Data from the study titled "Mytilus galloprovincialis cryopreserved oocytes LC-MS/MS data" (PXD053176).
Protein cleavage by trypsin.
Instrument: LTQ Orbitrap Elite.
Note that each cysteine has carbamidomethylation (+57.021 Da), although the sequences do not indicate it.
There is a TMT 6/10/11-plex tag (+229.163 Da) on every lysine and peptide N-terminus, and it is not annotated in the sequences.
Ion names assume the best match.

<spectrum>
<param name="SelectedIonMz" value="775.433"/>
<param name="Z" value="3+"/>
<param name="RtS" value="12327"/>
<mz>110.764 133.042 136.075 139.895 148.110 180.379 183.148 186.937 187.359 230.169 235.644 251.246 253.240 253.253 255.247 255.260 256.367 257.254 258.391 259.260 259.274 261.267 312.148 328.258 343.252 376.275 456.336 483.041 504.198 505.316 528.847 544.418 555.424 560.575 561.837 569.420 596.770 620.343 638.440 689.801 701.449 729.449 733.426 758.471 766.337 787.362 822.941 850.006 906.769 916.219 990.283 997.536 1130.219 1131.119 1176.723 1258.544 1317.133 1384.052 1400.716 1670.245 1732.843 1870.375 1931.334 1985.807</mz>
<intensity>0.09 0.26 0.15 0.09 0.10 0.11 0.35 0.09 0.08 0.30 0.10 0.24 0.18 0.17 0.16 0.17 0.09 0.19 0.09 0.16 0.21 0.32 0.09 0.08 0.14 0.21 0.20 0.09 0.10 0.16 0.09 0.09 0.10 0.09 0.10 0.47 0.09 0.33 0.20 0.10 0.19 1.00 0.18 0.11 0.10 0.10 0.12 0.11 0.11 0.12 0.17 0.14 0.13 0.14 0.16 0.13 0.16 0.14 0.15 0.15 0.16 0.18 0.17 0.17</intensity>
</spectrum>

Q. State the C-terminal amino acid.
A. Lysine [K].

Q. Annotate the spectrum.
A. 133.042 = imm(C(cam)), 136.075 = imm(Y), 230.169 = whole tag, 343.252 = b1, 376.275 = y1, 456.336 = b2, 505.316 = y2, 569.420 = b3, 620.343 = y3, 729.449 = b4, 733.426 = y4, 997.536 = y6

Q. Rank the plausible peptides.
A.
  IILCPIMSAVTYIDEK (confidence 99%)

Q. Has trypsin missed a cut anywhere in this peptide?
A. There are none.

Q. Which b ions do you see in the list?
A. b1, b2, b3 and b4.